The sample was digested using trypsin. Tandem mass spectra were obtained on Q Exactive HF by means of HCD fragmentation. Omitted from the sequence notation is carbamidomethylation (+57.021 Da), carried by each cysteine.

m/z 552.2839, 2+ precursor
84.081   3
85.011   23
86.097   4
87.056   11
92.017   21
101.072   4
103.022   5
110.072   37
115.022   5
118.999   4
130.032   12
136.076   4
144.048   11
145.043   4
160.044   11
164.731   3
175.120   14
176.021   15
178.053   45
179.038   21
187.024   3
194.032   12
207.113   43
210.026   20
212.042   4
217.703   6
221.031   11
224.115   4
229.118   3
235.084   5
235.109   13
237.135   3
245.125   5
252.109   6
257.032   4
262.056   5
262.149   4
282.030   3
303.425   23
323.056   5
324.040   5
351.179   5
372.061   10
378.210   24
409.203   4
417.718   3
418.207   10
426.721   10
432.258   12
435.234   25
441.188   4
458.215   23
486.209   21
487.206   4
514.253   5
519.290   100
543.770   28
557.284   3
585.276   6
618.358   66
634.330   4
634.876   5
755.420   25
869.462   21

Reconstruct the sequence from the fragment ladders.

With a charge of 2+, the precursor at m/z 552.2839 amounts to 1102.553 Da as a neutral molecule.

Series: y; read from: C-terminus; start: water plus a proton (19.018):
y1 175.120: +156.102 = R
y2 262.149: +87.029 = S
y4 432.258: +170.109 = tentatively A + V, or G + L/I, order unknown
y5 519.290: +87.032 = S
y6 618.358: +99.068 = V
y7 755.420: +137.062 = H
y8 869.462: +114.042 = N
From the last y ion to the whole peptide (MH+): 234.10 = tentatively A + Y, or F + S, or H + P, order unknown

b series, read from the N-terminus, starting from a proton (1.007):
b2 235.109: +234.102 = tentatively A + Y, or F + S, or H + P, order unknown
b4 486.209: +251.100 = tentatively H + N, order unknown
b5 585.276: +99.067 = V

Reading, N- to C-terminus: <234.102>NHVS<170.109>SR (unresolved stretches are given as masses).

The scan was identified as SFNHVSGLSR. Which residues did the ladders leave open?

234.102 = SF (calculated 234.100)
170.109 = GL (calculated 170.106)
Total: 1102.552 Da calculated, 1102.553 Da from the precursor.

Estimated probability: 0.99
Peak annotations: imm(L/I) at 86.097, imm(N) at 87.056, imm(H) at 110.072, y1 at 175.120, a2 at 207.113, int. NH-CO at 224.115, b2 at 235.109, int. HV at 237.135, y2-NH3 at 245.125, int. NH at 252.109, y2 at 262.149, int. NHV at 351.179, y7^2 at 378.210, y8-NH3^2 at 426.721, y4 at 432.258, y8^2 at 435.234, a4 at 458.215, b4 at 486.209, y5 at 519.290, precursor-NH3^2 at 543.770, a5 at 557.284, b5 at 585.276, y6 at 618.358, y7 at 755.420, y8 at 869.462